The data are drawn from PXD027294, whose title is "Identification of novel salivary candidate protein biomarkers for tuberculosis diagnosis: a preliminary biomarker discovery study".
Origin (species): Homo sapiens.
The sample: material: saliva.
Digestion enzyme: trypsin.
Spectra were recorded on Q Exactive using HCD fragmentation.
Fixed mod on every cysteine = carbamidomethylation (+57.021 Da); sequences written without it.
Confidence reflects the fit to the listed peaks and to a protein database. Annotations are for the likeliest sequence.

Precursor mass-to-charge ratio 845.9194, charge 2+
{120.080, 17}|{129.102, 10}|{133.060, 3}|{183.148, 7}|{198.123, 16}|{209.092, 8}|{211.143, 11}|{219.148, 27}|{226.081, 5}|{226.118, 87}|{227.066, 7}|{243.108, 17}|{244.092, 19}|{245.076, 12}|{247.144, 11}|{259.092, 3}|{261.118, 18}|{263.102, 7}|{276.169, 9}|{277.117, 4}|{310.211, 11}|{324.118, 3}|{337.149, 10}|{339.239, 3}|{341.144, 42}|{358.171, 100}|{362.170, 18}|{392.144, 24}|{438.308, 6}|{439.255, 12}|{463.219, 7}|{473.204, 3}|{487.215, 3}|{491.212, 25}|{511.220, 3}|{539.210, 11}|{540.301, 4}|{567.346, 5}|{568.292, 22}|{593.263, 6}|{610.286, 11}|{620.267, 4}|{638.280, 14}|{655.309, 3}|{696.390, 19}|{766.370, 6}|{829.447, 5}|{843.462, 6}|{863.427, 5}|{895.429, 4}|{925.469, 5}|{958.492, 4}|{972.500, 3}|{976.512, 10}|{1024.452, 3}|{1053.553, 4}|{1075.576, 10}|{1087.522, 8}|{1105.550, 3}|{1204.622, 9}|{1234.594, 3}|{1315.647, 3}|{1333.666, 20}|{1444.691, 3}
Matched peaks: 133.060: y1; 261.118: y2; 358.171: y3; 487.215: y4; 1053.553: y9; 1444.691: y12; 247.144: b2; 362.170: b3; 491.212: b4; 638.280: b5; 766.370: b6; 863.427: b7; 976.512: b8; 1075.576: b9; 1204.622: b10; 1333.666: b11; 243.108: y2-H2O; 244.092: y2-NH3; 341.144: y3-NH3; 473.204: b4-H2O; 620.267: b5-H2O; 958.492: b8-H2O; 1315.647: b11-H2O; 219.148: a2; 463.219: a4; 610.286: a5; 183.148: int. PL-CO; 198.123: int. PQ-CO; 211.143: int. PL; 226.118: int. PQ; 227.066: int. DE-H2O; 245.076: int. DE; 259.092: int. EE; 263.102: int. FD; 276.169: int. FK; 277.117: int. EF; 310.211: int. PLV; 339.239: int. KPL; 392.144: int. FDE; 438.308: int. KPLV; 439.255: int. PLVE; 539.210: int. FDEF; 568.292: int. PLVEE; 120.080: F immonium
Peptide matches:
1. VFDEFKPLVEEPQN, probability 0.99
Modified residues: none | Theoretical neutral mass: 1689.8250 Da | Mass error: -0.4 ppm | Intensity explained: 85% | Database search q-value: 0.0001 | From protein: Albumin (ALB, P02768) | Measured neutral mass: 1689.824 Da